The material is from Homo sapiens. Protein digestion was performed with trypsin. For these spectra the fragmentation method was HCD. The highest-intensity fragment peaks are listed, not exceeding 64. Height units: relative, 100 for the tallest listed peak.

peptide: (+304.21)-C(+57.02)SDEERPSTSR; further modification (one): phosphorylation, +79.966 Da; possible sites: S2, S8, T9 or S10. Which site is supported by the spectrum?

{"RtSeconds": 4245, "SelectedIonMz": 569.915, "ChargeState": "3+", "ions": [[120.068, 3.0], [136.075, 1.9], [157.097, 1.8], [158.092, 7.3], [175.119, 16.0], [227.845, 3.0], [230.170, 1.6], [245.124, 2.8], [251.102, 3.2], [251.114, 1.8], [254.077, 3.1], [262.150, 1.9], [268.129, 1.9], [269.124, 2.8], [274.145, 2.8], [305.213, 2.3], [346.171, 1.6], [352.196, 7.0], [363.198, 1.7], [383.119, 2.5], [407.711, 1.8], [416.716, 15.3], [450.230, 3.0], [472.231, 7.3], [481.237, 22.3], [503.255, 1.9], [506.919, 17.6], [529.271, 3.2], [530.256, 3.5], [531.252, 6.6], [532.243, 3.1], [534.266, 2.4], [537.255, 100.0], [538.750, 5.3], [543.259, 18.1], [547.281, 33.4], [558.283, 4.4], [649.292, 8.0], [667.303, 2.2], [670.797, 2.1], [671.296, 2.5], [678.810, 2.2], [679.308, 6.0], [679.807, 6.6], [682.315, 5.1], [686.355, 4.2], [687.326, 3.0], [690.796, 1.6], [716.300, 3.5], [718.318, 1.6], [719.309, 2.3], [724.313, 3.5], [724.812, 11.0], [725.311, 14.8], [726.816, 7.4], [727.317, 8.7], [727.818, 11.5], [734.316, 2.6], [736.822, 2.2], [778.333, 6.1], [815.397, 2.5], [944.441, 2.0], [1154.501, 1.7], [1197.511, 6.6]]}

S2 fits y7++ at 416.716, y8++ at 481.237 and y5 at 547.281; the alternative, S8, fails to. Take y7++ at 416.716, y8++ at 481.237 and y5 at 547.281: this evidence fits S2 and not T9. Localization to S2 is in line with y7++ at 416.716, y8++ at 481.237 and y5 at 547.281; localization to S10 is not. Site assignment: S2 ((+304.21)-C(+57.02)S(+79.97)DEERPSTSR).

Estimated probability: 99%
Annotated peaks:
  175.119 y1
  262.150 y2
  363.198 y3
  450.230 y4
  547.281 y5
  274.145 y5++
  352.196 y6++
  416.716 y7++
  481.237 y8++
  538.750 y9++
  158.092 y1-NH3
  245.124 y2-NH3
  346.171 y3-NH3
  529.271 y5-H2O
  530.256 y5-NH3
  686.355 y6-NH3
  815.397 y7-NH3
  407.711 y7-H2O++
  944.441 y8-NH3
  472.231 y8-H2O++
  534.266 b2-H3PO4
  649.292 b3-H3PO4
  778.333 b4-H3PO4
  532.243 b6-H3PO4++
  718.318 b10-H3PO4++
  537.255 precursor-H3PO4+++
  305.213 tag ion